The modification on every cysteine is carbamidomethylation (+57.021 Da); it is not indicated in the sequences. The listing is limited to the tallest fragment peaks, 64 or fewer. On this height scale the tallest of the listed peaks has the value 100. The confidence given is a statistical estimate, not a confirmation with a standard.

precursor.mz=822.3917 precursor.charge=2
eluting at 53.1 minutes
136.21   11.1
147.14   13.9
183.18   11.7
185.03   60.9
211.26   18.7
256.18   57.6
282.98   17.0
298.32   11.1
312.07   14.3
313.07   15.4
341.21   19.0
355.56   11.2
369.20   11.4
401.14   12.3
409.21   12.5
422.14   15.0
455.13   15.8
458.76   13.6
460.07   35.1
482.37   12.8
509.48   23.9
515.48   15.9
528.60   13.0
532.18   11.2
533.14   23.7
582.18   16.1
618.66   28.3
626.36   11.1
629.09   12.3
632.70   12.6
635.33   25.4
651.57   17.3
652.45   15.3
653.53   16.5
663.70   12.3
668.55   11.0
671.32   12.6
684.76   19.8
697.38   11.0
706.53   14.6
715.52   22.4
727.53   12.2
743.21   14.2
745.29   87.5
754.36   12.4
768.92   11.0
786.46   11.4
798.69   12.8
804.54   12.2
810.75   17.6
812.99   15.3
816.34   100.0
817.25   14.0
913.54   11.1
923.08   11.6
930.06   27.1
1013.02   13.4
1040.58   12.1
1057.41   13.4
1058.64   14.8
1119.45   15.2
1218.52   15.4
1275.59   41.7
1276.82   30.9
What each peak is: y1 at 147.14, y4 at 533.14, y6 at 745.29, y7 at 816.34, y10 at 1218.52, y11 at 1275.59, b2 at 185.03, b3 at 256.18, b4 at 369.20, b7-H2O at 697.38, a4 at 341.21, y7 iso1 at 817.25
Leading candidate: IAALGCEIAPDCPEK [99%]
Mods: only the fixed ones; Share of listed intensity explained: 36%; Order not fixed by the main ion series: I1-A2, C6-I8, P10-D11, C12-E14

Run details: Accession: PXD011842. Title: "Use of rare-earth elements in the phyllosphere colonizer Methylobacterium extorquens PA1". Sampled organism(s): Methylorubrum extorquens PA1. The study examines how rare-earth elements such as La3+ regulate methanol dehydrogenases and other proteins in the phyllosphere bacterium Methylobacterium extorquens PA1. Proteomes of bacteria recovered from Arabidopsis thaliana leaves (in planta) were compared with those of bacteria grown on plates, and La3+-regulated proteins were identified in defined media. Sample conditions: strain: PA1; material: bacterial cells; setting: in planta (Arabidopsis thaliana phyllosphere). Enzyme used for proteolysis: trypsin. Acquired on Orbitrap Fusion with HCD. Fragment masses are of low resolution, good to about 0.5 m/z.